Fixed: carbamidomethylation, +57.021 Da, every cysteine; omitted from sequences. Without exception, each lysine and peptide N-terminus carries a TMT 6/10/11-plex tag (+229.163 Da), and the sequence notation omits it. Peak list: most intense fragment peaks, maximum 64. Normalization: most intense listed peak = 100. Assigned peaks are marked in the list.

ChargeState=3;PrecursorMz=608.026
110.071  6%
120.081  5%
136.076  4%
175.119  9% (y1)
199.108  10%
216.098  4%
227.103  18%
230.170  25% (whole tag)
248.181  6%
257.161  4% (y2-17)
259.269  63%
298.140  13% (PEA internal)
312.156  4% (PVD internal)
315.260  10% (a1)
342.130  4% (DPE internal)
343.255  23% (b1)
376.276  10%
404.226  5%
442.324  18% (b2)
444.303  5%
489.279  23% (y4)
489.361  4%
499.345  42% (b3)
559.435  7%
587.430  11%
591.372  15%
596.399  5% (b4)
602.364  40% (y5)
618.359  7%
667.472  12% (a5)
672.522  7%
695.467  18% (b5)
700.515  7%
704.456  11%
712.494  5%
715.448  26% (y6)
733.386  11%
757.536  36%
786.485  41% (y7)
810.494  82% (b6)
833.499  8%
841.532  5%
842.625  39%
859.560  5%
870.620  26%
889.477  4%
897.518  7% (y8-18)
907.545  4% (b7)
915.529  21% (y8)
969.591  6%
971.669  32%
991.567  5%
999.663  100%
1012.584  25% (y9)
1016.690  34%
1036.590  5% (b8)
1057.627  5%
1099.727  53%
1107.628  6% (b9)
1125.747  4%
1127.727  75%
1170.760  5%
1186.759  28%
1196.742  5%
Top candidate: IVGPVDPEAIISQVR
Estimated probability: 99%
PTMs: only the fixed ones
Chemical formula: C79[13C]4H141N20[15N]O24
Monoisotopic mass: 1821.0563 Da
Explained intensity: 40%
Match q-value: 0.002
Order not fixed by the main ion series: S12-V14

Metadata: Organism(s): Bacillus subtilis PY79. Experimental condition: strain: PY79; material: mature spores; extract: high pH reversed-phase peptide fraction; fraction: 5. Proteins were proteolysed with trypsin. Instrument = Orbitrap Fusion.